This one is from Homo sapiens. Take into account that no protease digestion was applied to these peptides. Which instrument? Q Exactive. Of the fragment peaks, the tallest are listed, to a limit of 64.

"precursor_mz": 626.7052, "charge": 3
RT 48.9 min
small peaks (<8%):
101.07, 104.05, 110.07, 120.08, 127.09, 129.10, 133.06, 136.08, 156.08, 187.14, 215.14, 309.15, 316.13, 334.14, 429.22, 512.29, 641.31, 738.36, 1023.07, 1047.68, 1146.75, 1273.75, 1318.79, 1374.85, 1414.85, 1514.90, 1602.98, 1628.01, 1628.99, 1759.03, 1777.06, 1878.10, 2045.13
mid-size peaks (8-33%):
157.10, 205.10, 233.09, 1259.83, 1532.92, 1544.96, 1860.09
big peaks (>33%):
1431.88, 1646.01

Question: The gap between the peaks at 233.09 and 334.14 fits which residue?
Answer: For a gap of 101.05, the match is threonine (T), with residue mass 101.05.

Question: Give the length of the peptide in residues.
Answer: Residue count: 16.

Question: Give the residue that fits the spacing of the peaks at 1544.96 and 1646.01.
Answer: The distance between the peaks is 101.05, which fits the residue mass of threonine (T), 101.05.

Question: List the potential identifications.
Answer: TMTLGDIVFKRISKRI - confident

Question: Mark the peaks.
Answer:
* 1646.01 = y14
* 1431.88 = y12
* 1544.96 = y13
* 205.10 = a2
* 1259.83 = y10
* 233.09 = b2
* 1878.10 = precursor
* 1628.99 = y14-NH3
* 1777.06 = y15
* 1374.85 = y11
* 1146.75 = y9
* 334.14 = b3
* 1628.01 = y14-H2O
* 316.13 = b3-H2O
* 187.14 = internal-TL-CO
* 1414.85 = y12-NH3
* 1759.03 = y15-H2O
* 120.08 = Imm-F
* 104.05 = Imm-M
* 1047.68 = y8
* 215.14 = internal-TL
* 429.22 = b4-H2O

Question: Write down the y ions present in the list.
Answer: y8, y9, y10, y11, y12, y13, y14 and y15.